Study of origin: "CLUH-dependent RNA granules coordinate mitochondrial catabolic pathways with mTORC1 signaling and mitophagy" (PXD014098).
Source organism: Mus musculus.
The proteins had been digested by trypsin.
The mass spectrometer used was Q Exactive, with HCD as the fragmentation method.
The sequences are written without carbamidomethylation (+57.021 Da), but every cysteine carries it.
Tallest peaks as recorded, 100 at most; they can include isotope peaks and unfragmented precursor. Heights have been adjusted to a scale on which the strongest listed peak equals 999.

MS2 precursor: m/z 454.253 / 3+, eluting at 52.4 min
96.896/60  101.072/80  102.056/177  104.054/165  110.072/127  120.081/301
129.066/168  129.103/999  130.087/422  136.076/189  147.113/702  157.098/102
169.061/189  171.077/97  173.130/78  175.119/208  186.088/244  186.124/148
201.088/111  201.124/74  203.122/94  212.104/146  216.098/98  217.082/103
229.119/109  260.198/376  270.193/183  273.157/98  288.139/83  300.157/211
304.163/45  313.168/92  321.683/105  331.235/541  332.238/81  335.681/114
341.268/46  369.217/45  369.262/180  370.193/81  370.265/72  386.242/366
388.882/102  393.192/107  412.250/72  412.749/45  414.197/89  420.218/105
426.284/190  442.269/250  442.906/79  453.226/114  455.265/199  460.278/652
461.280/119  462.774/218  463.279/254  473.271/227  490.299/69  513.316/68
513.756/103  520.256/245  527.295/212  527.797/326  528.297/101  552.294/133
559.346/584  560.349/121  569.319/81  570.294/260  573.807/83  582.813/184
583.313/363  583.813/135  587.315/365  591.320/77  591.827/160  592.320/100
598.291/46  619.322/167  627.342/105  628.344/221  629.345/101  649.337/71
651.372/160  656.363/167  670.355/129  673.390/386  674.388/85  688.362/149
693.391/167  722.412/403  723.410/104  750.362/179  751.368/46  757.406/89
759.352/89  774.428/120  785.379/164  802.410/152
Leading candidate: KGSLSNTNVEALK
Reliability: 0.99
Modifications: none | Theoretical neutral mass: 1359.7358 Da | Share of listed intensity explained: 47% | From protein: Acetyl-coenzyme A thioesterase (Acot12, Q9DBK0) | Position in protein: 349-361 | Species: Mus musculus | Precursor neutral mass: 1359.737 Da
What each peak is:
- 147.113: y1
- 260.198: y2
- 331.235: y3
- 460.278: y4
- 559.346: y5
- 673.390: y6
- 186.124: b2
- 273.157: b3
- 386.242: b4
- 473.271: b5
- 587.315: b6
- 688.362: b7
- 802.410: b8
- 129.103: y1-H2O
- 130.087: y1-NH3
- 442.269: y4-H2O
- 656.363: y6-NH3
- 757.406: y7-NH3
- 369.217: b4-NH3
- 570.294: b6-NH3
- 670.355: b7-H2O
- 335.681: b7-H2O(2+)
- 785.379: b8-NH3
- 393.192: b8-NH3(2+)
- 300.157: int VEA
- 414.197: int NVEA
- 102.056: imm(E)
- 332.238: y3 13C
- 461.280: y4 13C
- 560.349: y5 13C
- 674.388: y6 13C